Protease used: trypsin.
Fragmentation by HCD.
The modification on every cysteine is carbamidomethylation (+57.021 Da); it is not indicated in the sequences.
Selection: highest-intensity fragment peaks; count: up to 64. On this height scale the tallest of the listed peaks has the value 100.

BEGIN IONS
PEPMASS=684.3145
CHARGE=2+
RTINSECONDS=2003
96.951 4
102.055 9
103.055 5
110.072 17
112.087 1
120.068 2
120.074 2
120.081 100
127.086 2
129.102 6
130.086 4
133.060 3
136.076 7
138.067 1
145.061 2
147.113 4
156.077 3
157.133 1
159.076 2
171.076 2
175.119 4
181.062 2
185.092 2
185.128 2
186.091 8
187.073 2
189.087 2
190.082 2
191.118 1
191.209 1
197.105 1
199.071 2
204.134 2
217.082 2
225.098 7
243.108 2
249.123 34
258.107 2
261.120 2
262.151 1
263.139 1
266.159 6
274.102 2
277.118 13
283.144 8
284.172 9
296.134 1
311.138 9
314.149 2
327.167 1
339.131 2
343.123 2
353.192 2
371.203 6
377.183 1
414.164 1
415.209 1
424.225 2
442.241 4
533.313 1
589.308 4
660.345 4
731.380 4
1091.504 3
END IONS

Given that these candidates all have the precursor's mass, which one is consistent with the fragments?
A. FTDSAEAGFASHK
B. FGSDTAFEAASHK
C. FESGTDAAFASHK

(C)

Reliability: confident, 99%
Peak annotations: imm(F) (120.08) | a2 (249.12) | imm(H) (110.07) | b2 (277.12) | imm(E) (102.06) | y2 (284.17) | internal-SH (225.10) | y1-H2O (129.10) | y3 (371.20) | y2-H2O (266.16) | y1-NH3 (130.09) | y1 (147.11) | y4 (442.24) | y6 (660.35) | y5 (589.31) | y7 (731.38) | y11 (1091.50) | internal-ES-H2O (199.07) | y4-H2O (424.23) | internal-GT (159.08) | internal-ES (217.08) | y3-H2O (353.19) | internal-SG (145.06) | internal-DAA (258.11) | internal-ES-CO (189.09) | internal-DA (187.07) | internal-ESG (274.10) | internal-AFAS (377.18) | internal-ASH (296.13)